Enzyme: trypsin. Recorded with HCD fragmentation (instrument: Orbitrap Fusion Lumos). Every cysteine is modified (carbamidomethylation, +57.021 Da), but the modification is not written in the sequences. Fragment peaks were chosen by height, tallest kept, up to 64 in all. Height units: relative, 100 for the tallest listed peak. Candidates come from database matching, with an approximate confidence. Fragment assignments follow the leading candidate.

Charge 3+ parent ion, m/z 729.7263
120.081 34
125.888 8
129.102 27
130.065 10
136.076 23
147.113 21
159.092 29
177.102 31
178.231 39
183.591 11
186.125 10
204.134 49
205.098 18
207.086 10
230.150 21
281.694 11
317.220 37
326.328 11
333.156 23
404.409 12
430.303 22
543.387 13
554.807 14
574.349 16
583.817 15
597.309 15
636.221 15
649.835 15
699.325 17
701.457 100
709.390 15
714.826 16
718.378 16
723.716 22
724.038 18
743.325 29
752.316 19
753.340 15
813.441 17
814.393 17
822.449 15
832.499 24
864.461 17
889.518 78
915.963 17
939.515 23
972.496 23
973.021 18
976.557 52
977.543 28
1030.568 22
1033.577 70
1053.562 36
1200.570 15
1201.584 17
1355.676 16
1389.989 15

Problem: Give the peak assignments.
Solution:
  147.113 y1
  204.134 y2
  317.220 y3
  430.303 y4
  543.387 y5
  701.457 y7
  832.499 y8
  889.518 y9
  976.557 y10
  1033.577 y11
  205.098 b2
  333.156 b3
  939.515 b9
  1053.562 b11
  649.835 b14^2
  1355.676 b15
  129.102 y1-H2O
  186.125 y2-H2O
  864.461 b8-H2O
  597.309 b13-H2O^2
  814.393 b18-NH3^2
  177.102 a2
  723.716 precursor-H2O^3
  120.081 Imm-F

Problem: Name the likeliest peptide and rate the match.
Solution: GFQLVHSLGGGTGSGMGTLLLGK
Reliability: near certain

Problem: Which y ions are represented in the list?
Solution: y1, y2, y3, y4, y5, y7, y8, y9, y10 and y11.

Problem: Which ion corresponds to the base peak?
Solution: The peak at m/z 701.457 is the ion y7, which here means the last 7 residues (GTLLLGK), charge 1+.

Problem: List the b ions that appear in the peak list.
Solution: b2, b3, b9, b11, b14 and b15.

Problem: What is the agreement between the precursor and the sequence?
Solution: Theoretical m/z = 729.7245, thus error = +2.4 ppm.